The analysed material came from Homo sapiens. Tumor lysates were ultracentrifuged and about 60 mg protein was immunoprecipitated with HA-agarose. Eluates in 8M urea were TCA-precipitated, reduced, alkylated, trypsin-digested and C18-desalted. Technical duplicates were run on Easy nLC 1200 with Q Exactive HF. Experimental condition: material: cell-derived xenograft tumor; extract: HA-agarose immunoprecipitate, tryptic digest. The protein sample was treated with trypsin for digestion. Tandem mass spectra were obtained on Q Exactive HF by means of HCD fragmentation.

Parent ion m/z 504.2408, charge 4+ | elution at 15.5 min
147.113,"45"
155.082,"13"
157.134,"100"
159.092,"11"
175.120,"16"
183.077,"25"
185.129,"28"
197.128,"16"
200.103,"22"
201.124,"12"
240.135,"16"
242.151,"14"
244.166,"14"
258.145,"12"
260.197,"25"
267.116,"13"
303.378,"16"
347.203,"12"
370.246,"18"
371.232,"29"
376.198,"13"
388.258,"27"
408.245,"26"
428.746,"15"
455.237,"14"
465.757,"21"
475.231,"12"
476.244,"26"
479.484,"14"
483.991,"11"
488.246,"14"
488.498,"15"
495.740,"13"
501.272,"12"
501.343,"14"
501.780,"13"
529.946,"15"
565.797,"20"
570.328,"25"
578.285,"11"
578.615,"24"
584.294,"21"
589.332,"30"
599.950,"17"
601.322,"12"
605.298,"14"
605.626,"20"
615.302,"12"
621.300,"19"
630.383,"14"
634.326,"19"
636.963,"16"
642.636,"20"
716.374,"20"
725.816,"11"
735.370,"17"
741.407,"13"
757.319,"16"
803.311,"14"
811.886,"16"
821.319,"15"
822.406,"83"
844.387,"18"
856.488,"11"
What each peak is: 147.11 = y1 | 260.20 = y2 | 388.26 = y3 | 501.34 = y4 | 630.38 = y5 | 605.63 = y14 3+ | 200.10 = b2 | 757.32 = b12 2+ | 370.25 = y3-H2O | 371.23 = y3-NH3 | 741.41 = y6-NH3 | 183.08 = b2-NH3 | 488.25 = precursor-CH4SO 4+ | 488.50 = precursor-CH4SO 4+ isotope
Call: AQKDEEKM(ox)EIQEIQLK + a calcium ion in place of two protons (+37.947 Da) (site open) - 40%
Neutral mass: 2012.934 Da